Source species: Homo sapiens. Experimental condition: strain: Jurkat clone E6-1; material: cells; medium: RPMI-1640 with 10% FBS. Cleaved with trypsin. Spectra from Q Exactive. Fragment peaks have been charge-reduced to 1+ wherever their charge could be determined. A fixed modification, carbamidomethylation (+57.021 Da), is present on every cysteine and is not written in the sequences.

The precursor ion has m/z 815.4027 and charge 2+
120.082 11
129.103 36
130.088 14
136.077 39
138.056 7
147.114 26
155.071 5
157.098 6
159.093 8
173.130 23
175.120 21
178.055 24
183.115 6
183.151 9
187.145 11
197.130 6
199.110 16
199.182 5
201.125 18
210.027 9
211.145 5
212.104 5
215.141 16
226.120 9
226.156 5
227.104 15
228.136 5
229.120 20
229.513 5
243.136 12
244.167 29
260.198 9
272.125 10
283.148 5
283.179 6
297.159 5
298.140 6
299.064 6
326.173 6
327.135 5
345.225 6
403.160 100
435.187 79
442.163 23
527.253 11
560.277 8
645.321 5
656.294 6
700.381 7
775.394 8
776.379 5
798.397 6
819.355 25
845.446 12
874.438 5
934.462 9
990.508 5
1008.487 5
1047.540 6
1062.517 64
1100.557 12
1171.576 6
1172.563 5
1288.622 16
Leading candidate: LDLPEPGKEDEYPK
P(correct): 90%
Mods: none
Theoretical neutral mass: 1628.7934 Da
Precursor error: -1.5 ppm
Explained intensity: 33%
Cleavages seen: 5 of 13
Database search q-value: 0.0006
Source protein: USP6 N-terminal-like protein (USP6NL, Q92738)
Position in protein: 354-367
Order not shown by the fragments: L1-D2, P4-E5, P6-Y12
Peak identities: 147.114 = y1; 244.167 = y2; 1062.517 = y9; 1288.622 = y11; 229.120 = b2; 129.103 = y1-H2O; 130.088 = y1-NH3; 226.156 = y2-H2O; 201.125 = a2; 283.179 = PGK internal; 326.173 = DLP internal; 527.253 = PGKED internal; 656.294 = PGKEDE internal; 136.077 = Imm-Y